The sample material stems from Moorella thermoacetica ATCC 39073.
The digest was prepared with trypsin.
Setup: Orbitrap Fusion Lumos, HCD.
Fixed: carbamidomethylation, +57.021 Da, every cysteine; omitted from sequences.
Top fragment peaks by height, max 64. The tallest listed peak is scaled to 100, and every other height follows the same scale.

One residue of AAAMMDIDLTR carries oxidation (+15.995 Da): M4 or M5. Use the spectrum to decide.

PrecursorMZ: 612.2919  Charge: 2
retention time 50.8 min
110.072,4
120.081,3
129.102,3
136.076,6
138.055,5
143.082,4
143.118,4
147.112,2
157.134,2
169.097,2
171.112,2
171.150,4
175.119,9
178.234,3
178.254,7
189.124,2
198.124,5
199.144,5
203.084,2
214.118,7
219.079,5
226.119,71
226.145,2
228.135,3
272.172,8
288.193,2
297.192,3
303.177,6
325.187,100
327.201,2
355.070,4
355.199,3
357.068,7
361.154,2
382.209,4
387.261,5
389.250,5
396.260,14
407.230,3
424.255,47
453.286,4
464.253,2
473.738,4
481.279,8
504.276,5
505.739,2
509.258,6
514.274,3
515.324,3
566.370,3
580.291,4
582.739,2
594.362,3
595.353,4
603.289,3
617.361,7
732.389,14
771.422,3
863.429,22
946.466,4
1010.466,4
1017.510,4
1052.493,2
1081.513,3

Site = M4; peptide = AAAM(+15.99)MDIDLTR. b4 at 361.154 and y7 at 863.429: consistent with M4, not with M5.

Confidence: 0.99
Ion assignments:
m/z 175.12: y1
m/z 389.25: y3
m/z 504.28: y4
m/z 617.36: y5
m/z 732.39: y6
m/z 863.43: y7
m/z 1010.47: y8
m/z 505.74: y8^2
m/z 1081.51: y9
m/z 143.08: b2
m/z 214.12: b3
m/z 361.15: b4
m/z 946.47: y8-CH4SO
m/z 473.74: y8-CH4SO^2
m/z 1017.51: y9-CH4SO
m/z 580.29: p-CH4SO^2
m/z 603.29: p-H2O^2